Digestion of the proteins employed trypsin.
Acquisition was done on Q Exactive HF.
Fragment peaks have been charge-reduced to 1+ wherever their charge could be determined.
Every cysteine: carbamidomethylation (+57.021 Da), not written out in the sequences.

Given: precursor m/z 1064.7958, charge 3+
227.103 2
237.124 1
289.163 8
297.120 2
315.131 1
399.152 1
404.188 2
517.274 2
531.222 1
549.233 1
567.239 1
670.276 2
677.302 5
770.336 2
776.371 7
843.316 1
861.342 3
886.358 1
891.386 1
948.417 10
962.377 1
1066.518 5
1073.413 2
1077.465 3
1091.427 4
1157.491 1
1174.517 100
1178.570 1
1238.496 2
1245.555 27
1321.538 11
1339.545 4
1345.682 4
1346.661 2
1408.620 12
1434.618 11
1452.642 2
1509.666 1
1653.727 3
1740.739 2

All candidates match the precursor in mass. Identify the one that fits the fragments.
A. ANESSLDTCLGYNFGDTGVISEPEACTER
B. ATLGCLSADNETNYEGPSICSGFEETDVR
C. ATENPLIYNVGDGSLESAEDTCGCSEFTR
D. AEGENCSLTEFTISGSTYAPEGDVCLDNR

D - AEGENCSLTEFTISGSTYAPEGDVCLDNR.

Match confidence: almost certain
Peak annotations:
227.103,int PE
289.163,y2
399.152,int PEGD
404.188,y3
517.274,y4
677.302,y5
776.371,y6
861.342,b8
891.386,y7
948.417,y8
962.377,b9
1073.413,b10-H2O
1077.465,y9
1091.427,b10
1157.491,y10-NH3
1174.517,y10
1238.496,b11
1245.555,y11
1321.538,b12-H2O
1339.545,b12
1408.620,y12
1434.618,b13-H2O
1452.642,b13
1509.666,y13
1653.727,y15
1740.739,y16